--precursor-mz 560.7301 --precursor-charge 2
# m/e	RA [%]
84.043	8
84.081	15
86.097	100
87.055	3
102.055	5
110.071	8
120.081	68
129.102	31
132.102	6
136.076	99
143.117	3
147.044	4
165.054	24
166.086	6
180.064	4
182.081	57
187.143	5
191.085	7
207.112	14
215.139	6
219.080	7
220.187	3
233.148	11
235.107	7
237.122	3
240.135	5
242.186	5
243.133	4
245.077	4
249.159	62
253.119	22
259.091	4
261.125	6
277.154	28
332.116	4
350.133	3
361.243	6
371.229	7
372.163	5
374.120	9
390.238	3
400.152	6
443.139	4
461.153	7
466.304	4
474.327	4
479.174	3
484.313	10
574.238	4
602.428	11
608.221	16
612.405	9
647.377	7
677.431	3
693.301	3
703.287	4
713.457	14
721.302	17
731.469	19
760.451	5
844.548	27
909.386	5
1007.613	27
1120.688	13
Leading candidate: FSDEEIM[Oxidation]AY
Chance of being right: 0.99
Not ruled out: n/a
PTMs: oxidation on M7
Chemical formula: C49H69N9O19S
Share of listed intensity explained: 54%
Protein: Protein CLEC16A (CLEC16A, Q2KHT3)
Order taken from the database: F1-S2
Identified fragments:
86.097: imm L/I
136.076: imm Y
120.081: imm F
182.081: y1
253.119: y2
721.302: b6
608.221: b5
207.112: a2
374.120: int(DEE)
84.043: imm E-H2O
219.080: int(M[Oxidation]A)
461.153: int(SDEE)
235.107: b2
191.085: int(M[Oxidation]A-CO)
215.139: int(EI-CO)
261.125: int(IM[Oxidation])
400.152: y3
102.055: imm E
909.386: y8-CH4SO
259.091: int(EE)
703.287: b6-H2O
245.077: int(DE)
243.133: int(EI)
350.133: b3
479.174: b4
Likely interfering peptide: IYLEKLKTI (2+, m/z 560.85): y1 132.102, y2 233.148, b2 277.154, y3 361.243, b3 390.238, y4 474.327, b5 647.377, y6 731.469, y7 844.548, y8 1007.613

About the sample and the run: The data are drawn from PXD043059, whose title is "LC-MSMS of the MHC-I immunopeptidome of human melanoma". Sample: Homo sapiens. Recorded for this sample: extract: MHC class I immunoprecipitated peptides. The peptides went into the measurement without being digested by a protease. Instrument | orbitrap.